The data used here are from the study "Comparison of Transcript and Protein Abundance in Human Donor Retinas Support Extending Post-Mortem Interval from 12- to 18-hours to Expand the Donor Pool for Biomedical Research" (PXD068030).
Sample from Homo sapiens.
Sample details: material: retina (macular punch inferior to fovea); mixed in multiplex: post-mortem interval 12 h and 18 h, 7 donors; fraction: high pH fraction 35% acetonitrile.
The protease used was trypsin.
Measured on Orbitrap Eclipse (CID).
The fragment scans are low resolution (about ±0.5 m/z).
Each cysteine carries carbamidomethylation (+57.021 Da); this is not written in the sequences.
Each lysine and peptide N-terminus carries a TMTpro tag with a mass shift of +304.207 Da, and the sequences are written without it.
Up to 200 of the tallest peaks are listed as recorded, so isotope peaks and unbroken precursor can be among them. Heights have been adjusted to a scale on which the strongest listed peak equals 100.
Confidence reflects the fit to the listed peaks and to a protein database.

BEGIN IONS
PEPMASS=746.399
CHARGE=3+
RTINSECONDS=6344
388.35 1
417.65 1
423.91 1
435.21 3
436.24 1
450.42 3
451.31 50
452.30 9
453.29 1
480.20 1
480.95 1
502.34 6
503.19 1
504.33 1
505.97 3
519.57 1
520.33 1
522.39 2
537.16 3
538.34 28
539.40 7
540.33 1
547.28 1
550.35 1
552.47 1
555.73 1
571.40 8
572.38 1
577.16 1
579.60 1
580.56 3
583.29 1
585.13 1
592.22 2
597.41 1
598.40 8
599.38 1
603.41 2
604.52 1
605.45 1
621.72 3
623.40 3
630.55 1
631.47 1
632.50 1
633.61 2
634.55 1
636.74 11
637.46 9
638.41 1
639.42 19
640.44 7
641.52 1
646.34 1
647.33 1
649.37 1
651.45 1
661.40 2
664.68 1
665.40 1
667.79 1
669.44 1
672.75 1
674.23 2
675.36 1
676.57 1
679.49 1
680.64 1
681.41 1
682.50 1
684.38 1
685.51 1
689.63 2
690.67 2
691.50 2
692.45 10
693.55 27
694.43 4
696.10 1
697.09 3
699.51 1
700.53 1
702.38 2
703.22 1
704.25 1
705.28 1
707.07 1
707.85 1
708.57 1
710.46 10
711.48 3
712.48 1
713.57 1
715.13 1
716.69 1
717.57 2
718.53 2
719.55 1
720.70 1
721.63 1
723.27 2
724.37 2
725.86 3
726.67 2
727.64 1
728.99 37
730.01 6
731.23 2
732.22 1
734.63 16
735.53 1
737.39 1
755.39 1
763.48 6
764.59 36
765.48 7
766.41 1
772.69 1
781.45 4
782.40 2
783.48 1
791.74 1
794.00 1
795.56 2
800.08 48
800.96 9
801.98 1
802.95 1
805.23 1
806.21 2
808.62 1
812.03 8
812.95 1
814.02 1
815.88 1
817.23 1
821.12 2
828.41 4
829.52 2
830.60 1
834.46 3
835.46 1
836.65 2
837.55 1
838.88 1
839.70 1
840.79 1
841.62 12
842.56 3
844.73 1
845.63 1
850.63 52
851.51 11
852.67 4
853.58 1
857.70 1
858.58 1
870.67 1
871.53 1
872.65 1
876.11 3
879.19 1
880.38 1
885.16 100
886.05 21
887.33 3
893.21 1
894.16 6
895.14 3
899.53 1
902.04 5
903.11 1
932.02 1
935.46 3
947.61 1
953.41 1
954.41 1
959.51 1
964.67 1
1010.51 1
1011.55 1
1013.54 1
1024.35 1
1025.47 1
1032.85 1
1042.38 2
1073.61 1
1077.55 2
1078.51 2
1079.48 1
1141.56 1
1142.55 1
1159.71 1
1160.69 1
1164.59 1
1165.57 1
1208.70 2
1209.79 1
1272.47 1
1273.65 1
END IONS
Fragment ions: 451.31: y_1 +K, 538.34: y_2 +S, 639.42: y_3 +T, 710.46: y_4 +A, 781.45: y_5 +A, 571.40: b_8^2+, 636.74: b_9^2+ +M, 693.55: b_10^2+ +L, 728.99: b_11^2+ +A, 764.59: b_12^2+ +A, 800.08: b_13^2+ +A, 850.63: b_14^2+ +T, 763.48: y_5-H2O, 834.46: y_6-H2O, 935.46: b_6-H2O, 841.62: b_14-H2O^2+, 885.16: b_15-H2O^2+, 692.45: y_11^2+ or y_4-H2O, 452.30: y_1 M+1, 539.40: y_2 M+1, 640.44: y_3 M+1, 711.48: y_4 M+1, 782.40: y_5 M+1, 835.46: y_6-H2O M+1
Assignment: EASDFVGMMLAAATSK
How sure: confident
PTMs: only the fixed ones | Molecular formula: C85[13C]14H163N19[15N]4O30S2 | Calculated mass: 2236.1729 Da | Matched intensity: 60% | Cleavages seen: 8 of 15 | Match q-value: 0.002 | Organism: Homo sapiens